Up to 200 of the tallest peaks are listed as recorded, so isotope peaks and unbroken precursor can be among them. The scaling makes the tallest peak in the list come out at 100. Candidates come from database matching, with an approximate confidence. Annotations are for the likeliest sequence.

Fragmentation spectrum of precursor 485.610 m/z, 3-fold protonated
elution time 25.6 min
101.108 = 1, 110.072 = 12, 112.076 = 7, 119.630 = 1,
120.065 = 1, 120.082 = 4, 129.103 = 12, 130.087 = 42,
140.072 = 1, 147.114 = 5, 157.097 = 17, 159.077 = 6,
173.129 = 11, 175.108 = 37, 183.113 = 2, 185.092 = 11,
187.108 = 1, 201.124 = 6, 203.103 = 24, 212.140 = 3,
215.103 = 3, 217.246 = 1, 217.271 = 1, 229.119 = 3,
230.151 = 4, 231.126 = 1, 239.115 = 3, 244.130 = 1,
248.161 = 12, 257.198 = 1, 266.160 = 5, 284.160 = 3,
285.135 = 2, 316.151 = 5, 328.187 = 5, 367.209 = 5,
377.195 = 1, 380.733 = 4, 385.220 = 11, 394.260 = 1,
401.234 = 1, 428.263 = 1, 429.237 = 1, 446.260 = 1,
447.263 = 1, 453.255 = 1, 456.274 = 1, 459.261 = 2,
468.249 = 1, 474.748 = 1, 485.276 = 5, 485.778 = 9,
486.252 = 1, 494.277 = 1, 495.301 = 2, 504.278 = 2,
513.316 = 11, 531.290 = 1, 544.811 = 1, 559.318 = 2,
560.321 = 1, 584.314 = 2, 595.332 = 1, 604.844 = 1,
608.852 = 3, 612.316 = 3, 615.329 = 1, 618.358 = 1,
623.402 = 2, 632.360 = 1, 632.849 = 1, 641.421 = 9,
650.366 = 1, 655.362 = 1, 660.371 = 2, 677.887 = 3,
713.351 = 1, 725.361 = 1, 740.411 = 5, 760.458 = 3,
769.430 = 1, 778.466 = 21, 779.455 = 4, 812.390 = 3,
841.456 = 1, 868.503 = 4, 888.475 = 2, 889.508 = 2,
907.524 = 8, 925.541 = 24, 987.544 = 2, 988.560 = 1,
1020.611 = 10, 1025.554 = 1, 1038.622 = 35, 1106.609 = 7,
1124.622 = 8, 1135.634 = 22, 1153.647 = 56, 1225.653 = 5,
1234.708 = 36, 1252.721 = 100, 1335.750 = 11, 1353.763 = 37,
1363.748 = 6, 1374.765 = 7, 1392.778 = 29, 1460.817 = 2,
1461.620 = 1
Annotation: 147.114: y1, 248.161: y2, 385.220: y3, 513.316: y4, 778.466: y6, 925.541: y7, 1038.622: y8, 1153.647: y9, 1252.721: y10, 1353.763: y11, 203.103: b2, 129.103: y1-H2O, 130.087: y1-NH3, 230.151: y2-H2O, 367.209: y3-H2O, 495.301: y4-H2O, 623.402: y5-H2O, 760.458: y6-H2O, 380.733: y6-H2O(2+), 907.524: y7-H2O, 1020.611: y8-H2O, 1135.634: y9-H2O, 1234.708: y10-H2O, 618.358: y10-NH3(2+), 1335.750: y11-H2O, 185.092: b2-H2O, 284.160: b3-H2O, 595.332: b10-H2O(2+), 175.108: a2, 173.129: TV-CO internal, 183.113: TV-H2O internal, 187.108: VD-CO internal, 201.124: TV internal, 215.103: VD internal, 229.119: DI internal, 239.115: HT internal, 257.198: KK internal, 266.160: HK internal, 285.135: FH internal, 316.151: TVD internal, 328.187: VDI internal, 394.260: HKK internal, 429.237: TVDI internal, 101.108: imm. K, 110.072: imm. H, 120.082: imm. F
Interpretation: TTVDIFHKKHTK (confidence 99%)
Modified residues: none
Chemical formula: C66H107N19O18
Calculated monoisotopic mass: 1453.8041 Da
Explained intensity: 76%
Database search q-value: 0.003
Residues the ladder does not order: H7-K8

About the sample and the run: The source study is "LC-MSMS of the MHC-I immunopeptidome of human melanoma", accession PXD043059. The sample derives from Homo sapiens. Sample conditions: extract: MHC class I immunoprecipitated peptides. Undigested sample; no protease applied. Source instrument: orbitrap.